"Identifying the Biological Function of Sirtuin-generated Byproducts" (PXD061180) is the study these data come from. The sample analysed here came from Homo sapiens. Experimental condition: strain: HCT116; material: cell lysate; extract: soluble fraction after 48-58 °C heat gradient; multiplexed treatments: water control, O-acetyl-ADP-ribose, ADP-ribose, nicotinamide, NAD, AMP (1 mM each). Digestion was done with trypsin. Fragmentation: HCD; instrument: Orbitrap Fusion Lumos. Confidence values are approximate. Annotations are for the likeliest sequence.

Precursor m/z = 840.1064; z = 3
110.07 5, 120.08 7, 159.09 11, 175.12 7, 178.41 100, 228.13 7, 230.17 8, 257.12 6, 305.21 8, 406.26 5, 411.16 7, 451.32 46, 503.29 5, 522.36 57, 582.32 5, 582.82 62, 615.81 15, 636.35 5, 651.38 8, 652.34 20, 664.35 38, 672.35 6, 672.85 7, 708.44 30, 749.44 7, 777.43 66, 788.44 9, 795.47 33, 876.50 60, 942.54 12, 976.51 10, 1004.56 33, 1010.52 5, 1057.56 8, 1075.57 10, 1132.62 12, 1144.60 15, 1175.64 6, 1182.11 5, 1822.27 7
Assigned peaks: y1 at 451.32, y2 at 522.36, y3 at 708.44, y4 at 795.47, y5 at 942.54, y6 at 1057.56, y7 at 1144.60, b1 at 406.26, b3 at 664.35, b4 at 777.43, b5 at 876.50, b6 at 1004.56, b7 at 1132.62, a3 at 636.35, a4 at 749.44, int(VQ) at 228.13, int(QQ) at 257.12, immonium F at 120.08, immonium W at 159.09, whole tag at 305.21
Match: [TMTpro]-TEEIVQQNGASDFSWAK[TMTpro]
Match confidence: 0.99
Error: -0.9 ppm | Intensity explained: 60% | Backbone bonds with an ion: 13 of 16 | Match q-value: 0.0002 | Source protein: Probable D-lactate dehydrogenase, mitochondrial (LDHD, Q86WU2) | Location: 342-358 | Taxon: Homo sapiens | Order not shown by the fragments: N8-A10